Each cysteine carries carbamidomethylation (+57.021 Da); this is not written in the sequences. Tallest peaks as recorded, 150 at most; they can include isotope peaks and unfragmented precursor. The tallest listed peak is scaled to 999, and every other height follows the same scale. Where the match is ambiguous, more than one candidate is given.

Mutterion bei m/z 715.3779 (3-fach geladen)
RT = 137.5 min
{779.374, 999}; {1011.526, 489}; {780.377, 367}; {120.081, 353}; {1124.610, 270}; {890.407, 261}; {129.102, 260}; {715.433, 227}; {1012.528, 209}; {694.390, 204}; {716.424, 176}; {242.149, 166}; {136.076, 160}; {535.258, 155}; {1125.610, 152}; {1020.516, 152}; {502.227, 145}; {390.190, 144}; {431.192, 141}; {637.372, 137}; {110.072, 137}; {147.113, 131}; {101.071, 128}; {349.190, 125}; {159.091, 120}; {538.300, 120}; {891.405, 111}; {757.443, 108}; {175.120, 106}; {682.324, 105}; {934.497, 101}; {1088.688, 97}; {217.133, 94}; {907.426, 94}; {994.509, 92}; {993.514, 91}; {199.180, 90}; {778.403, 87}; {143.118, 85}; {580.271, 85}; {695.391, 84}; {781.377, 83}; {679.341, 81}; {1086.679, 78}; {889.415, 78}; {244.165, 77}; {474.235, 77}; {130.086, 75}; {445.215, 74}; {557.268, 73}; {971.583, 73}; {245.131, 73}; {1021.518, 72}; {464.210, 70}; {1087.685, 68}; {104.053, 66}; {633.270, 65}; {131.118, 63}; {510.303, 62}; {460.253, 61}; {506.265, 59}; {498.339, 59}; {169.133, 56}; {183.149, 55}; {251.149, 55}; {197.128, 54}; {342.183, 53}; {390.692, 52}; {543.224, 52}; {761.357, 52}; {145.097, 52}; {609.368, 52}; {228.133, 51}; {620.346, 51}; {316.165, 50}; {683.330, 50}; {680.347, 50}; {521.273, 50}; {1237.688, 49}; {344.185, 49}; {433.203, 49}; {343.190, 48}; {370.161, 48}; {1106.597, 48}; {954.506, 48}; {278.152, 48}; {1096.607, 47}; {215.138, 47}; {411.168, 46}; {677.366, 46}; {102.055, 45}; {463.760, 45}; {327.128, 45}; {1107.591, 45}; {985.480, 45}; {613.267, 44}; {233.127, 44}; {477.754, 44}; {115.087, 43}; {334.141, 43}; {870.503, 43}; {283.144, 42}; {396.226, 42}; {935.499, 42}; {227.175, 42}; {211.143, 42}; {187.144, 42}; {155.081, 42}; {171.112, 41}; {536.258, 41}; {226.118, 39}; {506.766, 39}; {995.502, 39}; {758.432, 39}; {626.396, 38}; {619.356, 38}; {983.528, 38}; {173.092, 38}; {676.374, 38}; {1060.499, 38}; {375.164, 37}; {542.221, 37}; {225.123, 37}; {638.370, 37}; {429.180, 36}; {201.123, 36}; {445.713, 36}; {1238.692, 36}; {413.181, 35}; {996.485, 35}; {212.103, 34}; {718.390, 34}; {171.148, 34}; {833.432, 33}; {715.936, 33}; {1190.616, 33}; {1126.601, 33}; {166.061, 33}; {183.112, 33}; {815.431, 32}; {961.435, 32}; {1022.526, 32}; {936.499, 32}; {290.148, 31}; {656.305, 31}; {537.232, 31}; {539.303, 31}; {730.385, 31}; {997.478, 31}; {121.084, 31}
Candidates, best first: no peptide assigned

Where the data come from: The sample originates from Mus musculus. The sample: genotype: wild type; material: heart; extract: integral membrane fraction (carbonate-extracted); time: adult. Peptides were produced with trypsin as the protease.